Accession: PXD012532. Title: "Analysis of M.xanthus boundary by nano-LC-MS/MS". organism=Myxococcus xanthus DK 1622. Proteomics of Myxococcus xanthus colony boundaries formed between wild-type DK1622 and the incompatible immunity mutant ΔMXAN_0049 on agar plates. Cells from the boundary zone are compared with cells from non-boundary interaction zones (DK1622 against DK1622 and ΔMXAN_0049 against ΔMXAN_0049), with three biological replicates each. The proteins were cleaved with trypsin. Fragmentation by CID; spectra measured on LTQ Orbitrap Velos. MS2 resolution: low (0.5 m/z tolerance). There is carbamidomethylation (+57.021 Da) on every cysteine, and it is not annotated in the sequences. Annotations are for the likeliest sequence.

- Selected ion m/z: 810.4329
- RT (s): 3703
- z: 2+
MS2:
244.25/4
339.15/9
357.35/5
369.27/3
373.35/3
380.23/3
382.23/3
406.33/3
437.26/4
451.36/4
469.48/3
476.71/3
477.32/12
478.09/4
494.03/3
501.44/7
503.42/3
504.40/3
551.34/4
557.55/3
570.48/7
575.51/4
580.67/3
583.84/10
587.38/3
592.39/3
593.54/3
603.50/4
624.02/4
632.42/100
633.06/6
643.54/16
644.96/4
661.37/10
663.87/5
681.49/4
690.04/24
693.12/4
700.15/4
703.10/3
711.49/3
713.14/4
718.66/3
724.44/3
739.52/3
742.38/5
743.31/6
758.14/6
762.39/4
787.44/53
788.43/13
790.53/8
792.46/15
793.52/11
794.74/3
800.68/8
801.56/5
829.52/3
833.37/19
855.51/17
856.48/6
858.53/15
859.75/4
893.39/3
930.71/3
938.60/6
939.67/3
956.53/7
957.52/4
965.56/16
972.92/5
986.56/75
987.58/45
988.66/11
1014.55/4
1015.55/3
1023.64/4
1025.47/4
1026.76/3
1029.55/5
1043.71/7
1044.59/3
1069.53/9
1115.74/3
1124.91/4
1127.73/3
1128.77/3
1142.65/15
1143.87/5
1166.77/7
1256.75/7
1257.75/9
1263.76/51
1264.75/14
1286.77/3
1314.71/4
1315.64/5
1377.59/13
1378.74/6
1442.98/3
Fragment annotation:
  787.44 y7
  858.53 y8 +A
  1069.53 y10 +PN
  583.84 y11²⁺ +P
  1263.76 y12 +P
  632.42 y12²⁺
  690.04 y13²⁺ +D
  551.34 b5
  762.39 b7 +PN
  833.37 b8 +A
  339.15 b3-H2O
  437.26 b4-NH3
  788.43 y7 13C
  1264.75 y12 13C
Candidate: QLDPPPNAPPPLINH (99%)
PTMs: none; Theoretical neutral mass: 1618.8467 Da; Mass error: +2.8 ppm; Matched intensity: 36%; Bonds covered: 6 of 14; From protein: Lipoprotein (MXAN_2710, Q1D8U6); Residues: 407-421; Protein's organism: Myxococcus xanthus; Neutral mass: 1618.851 Da; Peptide ends: one end was not made by the enzyme